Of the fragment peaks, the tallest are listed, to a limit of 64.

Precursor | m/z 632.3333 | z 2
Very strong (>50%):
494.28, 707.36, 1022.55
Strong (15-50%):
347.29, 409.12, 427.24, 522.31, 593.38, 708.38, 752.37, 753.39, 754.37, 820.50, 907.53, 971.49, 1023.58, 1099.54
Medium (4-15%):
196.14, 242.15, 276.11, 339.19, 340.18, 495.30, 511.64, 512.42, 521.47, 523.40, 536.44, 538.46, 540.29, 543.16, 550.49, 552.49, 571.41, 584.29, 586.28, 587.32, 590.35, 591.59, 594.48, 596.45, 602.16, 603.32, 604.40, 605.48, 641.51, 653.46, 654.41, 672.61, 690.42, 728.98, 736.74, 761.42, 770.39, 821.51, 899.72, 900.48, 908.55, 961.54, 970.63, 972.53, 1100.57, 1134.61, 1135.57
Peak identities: 276.11 is y2+; 347.29 is y3+; 494.28 is y4+; 593.38 is y5+; 707.36 is y6+; 820.50 is y7+; 907.53 is y8+; 1022.55 is y9+; 1135.57 is y10+; 242.15 is b2+; 770.39 is b7+; 690.42 is y6-NH3+; 339.19 is b3-H2O+; 427.24 is b4-NH3+; 540.29 is b5-NH3+; 653.46 is b6-H2O+; 752.37 is b7-H2O+; 753.39 is b7-NH3+; 900.48 is b8-NH3+; 971.49 is b9-NH3+; 1099.54 is b10-H2O+; 495.30 is y4+ 13C; 594.48 is y5+ 13C; 708.38 is y6+ 13C; 754.37 is b7-NH3+ 13C; 821.51 is y7+ 13C; 908.55 is y8+ 13C; 972.53 is b9-NH3+ 13C; 1023.58 is y9+ 13C
Best match: QLDSINVFAEK [99%]
Mods: none; Calculated mass: 1262.6507 Da; Error: +1.1 ppm; Bond coverage: 9 of 10; Neutral mass: 1262.652 Da; Residues whose order the peaks leave open: E10-K11

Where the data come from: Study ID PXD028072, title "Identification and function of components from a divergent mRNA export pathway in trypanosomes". This one is from Trypanosoma cruzi Dm28c. The sample: strain: Dm28c; genotype: wild type. Protease for the digest: trypsin. Which instrument? LTQ Orbitrap XL ETD. Low-resolution MS/MS; allow 0.5 m/z on fragment masses.